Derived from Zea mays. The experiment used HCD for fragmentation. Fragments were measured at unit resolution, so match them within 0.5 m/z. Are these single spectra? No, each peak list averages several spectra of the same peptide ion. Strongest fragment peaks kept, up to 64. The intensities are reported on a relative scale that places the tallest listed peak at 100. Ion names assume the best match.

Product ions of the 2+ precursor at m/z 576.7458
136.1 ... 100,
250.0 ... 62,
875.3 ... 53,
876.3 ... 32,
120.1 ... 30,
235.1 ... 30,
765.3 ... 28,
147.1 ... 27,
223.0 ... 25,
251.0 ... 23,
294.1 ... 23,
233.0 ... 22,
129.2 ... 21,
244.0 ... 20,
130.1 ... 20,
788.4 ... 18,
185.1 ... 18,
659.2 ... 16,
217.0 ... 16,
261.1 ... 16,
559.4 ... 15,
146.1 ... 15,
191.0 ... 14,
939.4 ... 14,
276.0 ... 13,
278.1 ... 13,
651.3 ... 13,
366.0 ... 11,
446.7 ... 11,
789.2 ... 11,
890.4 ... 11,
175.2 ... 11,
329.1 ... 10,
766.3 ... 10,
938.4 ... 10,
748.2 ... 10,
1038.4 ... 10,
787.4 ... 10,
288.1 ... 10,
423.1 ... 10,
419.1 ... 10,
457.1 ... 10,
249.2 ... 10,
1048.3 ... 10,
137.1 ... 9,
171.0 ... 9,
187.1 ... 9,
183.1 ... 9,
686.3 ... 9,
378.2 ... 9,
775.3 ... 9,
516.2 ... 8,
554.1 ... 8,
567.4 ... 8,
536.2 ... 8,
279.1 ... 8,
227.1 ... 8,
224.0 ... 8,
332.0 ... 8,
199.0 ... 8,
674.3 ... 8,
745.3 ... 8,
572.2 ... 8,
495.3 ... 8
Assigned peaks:
mz,ion
147.1,y1 +K
294.1,y2 +F
457.1,y3 +Y
572.2,y4 +D
659.2,y5 +S
788.4,y6 +E
875.3,y7 +S
1038.4,y8 +Y
278.1,b2 +NY
276.0,y2-H2O
261.1,b2-NH3
250.0,a2
120.1,Imm-F
136.1,Imm-Y
789.2,y6 iso1
876.3,y7 iso1
Candidate peptides: {"NYSESDYFK": "confident"}
PTMs: none; Theoretical neutral mass: 1151.4771 Da; Backbone bonds with an ion: 8 of 8